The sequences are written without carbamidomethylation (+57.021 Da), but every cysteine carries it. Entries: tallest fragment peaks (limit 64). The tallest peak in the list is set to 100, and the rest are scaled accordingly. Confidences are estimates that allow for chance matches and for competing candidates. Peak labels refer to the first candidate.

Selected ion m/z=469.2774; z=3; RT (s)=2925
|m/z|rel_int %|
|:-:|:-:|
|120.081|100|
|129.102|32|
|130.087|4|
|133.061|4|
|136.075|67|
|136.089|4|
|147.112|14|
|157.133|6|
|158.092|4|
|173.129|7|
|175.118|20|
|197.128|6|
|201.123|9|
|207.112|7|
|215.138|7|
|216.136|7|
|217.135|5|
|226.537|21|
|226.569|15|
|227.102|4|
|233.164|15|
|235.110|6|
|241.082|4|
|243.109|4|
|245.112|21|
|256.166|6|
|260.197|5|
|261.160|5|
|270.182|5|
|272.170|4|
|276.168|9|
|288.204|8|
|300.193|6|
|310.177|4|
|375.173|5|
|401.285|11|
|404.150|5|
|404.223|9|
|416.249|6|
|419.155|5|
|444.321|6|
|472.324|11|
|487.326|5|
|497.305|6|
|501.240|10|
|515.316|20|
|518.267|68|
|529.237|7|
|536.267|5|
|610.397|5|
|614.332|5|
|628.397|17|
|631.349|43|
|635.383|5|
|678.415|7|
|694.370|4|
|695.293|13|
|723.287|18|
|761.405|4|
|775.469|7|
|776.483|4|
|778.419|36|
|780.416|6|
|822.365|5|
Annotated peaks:
120.081 → imm(F)
158.092 → y1-NH3
173.129 → int TV-CO
175.118 → y1
201.123 → int TV
216.136 → b2
233.164 → int IF-CO
243.109 → int NQ
261.160 → int IF
276.168 → y2
300.193 → int TVV
404.223 → y3
416.249 → b4
487.326 → a5
497.305 → b5-H2O
501.240 → y4-NH3
515.316 → b5
518.267 → y4
610.397 → b6-H2O
628.397 → b6
631.349 → y5
775.469 → b7
778.419 → y6
Assignment: SKTVVIFINQTR, 98%
Modified residues: none
Formula: C63H108N18O18
Precursor error: +1.0 ppm
Backbone bonds with an ion: 9 of 11
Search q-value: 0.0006
Protein's organism: Fervidobacterium changbaicum
Neutral mass: 1404.810 Da
Stretches of unproven order: S1-K2, T3-V4

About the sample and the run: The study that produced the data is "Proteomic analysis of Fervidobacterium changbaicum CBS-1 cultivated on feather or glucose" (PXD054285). Sample: Fervidobacterium changbaicum. Digestion of the proteins employed trypsin. Data were collected on Orbitrap Exploris 480.